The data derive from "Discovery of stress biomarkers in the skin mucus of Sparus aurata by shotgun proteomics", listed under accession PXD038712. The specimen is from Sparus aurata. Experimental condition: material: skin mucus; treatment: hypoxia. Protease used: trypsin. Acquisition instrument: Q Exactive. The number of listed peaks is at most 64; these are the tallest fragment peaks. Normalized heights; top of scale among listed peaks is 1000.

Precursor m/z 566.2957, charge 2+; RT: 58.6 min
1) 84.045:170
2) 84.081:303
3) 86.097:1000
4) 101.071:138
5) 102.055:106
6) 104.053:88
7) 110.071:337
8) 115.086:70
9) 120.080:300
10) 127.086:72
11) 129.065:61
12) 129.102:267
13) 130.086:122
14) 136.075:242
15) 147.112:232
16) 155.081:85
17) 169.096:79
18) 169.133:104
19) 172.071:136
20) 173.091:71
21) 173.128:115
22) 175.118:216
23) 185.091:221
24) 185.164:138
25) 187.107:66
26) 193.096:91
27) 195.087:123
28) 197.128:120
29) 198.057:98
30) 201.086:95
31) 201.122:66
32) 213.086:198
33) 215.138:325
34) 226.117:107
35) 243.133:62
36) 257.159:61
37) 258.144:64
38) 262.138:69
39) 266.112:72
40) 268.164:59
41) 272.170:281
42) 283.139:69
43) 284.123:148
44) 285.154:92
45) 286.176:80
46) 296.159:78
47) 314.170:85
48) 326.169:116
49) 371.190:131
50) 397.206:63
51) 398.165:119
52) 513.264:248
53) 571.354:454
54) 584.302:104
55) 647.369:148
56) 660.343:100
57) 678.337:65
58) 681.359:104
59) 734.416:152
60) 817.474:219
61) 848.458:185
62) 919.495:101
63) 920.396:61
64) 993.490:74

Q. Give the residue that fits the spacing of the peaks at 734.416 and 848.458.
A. The gap equals 114.042 and corresponds to asparagine (N), which has a residue mass of 114.043.

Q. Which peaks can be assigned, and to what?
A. y(1) +R (175.12), y(5) (571.35), y(6) +Y (734.42), y(7) +N (848.46), y(8) +A (919.50), b(2) +DP (213.09), b(3) +A (284.12), b(4) +N (398.17), b(3)-H2O (266.11), a(2) (185.09), internal PAN (283.14), immonium L/I (86.10), immonium Y (136.08)

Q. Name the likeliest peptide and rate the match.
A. {"DPANYPVSIR": 0.99}